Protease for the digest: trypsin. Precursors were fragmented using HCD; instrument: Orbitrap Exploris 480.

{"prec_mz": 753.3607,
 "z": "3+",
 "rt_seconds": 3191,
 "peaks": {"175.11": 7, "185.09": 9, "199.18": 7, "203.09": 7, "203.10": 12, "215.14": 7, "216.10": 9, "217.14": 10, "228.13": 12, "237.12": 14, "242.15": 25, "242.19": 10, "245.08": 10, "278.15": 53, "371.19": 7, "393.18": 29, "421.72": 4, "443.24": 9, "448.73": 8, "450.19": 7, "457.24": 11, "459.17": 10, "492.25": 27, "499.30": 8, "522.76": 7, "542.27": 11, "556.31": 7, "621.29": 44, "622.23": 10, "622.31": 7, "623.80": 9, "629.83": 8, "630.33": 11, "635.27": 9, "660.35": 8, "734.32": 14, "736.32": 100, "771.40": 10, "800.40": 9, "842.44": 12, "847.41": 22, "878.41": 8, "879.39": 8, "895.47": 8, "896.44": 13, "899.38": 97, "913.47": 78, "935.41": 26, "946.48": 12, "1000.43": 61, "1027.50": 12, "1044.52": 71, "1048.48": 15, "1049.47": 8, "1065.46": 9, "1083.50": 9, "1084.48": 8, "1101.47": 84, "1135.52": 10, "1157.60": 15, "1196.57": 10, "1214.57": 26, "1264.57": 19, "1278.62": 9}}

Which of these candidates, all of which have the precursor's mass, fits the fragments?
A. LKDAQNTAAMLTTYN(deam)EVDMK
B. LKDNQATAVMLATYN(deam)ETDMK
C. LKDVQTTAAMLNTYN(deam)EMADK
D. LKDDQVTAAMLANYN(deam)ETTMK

It's A: LKDAQNTAAMLTTYN(deam)EVDMK. Matched fragment ions of the b and y series: 21 for A, 6 for B, 1 for C and 2 for D.

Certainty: firm, 99%
Fragment matches:
mz,ion
736.32,y6
899.38,y7
1101.47,y9
913.47,b9
1044.52,b10
1000.43,y8
278.15,y2
621.29,y5
393.18,y3
492.25,y4
1214.57,y10
1157.60,b11
896.44,b9-17
842.44,b8
203.10,internal TT
457.24,b9(2+)
630.33,b12(2+) 13C
459.17,internal N(deam)EVD
245.08,internal N(deam)E
242.19,b2
771.40,b7
185.09,internal TT-18
216.10,internal NT
448.73,b9-17(2+)
629.83,b12(2+)
895.47,b9-18
215.14,internal LT
522.76,b10(2+)
450.19,y7(2+)
175.11,internal TT-28
556.31,b5
203.09,internal AM
421.72,b8(2+)